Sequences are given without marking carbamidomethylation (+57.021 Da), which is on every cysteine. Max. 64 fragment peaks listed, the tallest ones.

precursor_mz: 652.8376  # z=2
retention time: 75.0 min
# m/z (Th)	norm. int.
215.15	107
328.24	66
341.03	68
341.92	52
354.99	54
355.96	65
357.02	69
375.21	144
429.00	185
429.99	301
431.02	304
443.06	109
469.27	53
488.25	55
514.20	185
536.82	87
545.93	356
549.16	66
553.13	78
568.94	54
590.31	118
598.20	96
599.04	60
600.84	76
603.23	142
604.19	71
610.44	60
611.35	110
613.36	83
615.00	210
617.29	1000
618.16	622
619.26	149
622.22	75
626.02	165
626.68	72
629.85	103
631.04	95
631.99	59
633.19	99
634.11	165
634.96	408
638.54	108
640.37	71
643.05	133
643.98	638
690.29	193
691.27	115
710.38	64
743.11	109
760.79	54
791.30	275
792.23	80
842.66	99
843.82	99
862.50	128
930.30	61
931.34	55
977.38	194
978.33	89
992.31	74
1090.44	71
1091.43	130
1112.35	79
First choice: DVLDATSDLSIR (0.99)
Chemical formula: C54H93N15O22
Mass error: -1.0 ppm
Share of listed intensity explained: 33%
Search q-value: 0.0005
Precursor neutral mass: 1303.661 Da
Residues the ladder does not order: D1-V2, S10-R12
Peak annotations:
215.15: b(2)
375.21: y(3)
443.06: b(4)
488.25: y(4)
514.20: b(5)
536.82: y(10)-18^2+
545.93: y(10)^2+
603.23: y(5)
604.19: y(5) iso1
643.98: prec-18^2+
690.29: y(6)
791.30: y(7)
792.23: y(7) iso1
862.50: y(8)
930.30: b(9)
977.38: y(9)
978.33: y(9) iso1
1090.44: y(10)
1112.35: b(11)-18

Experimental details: Species: Pieris rapae rapae. The study characterizes the sperm proteome of the Cabbage White butterfly, comparing fertilizing eupyrene sperm with anucleate apyrene sperm. Sperm morphs were separated by panning from wild-caught adult males, pooled three males per biological replicate (six per morph), and analyzed label-free with technical replicates. The sample: health: wild-caught adult male. Digestion enzyme: trypsin. Acquisition: CID on Orbitrap Fusion Lumos. Fragment masses are of low resolution, good to about 0.5 m/z.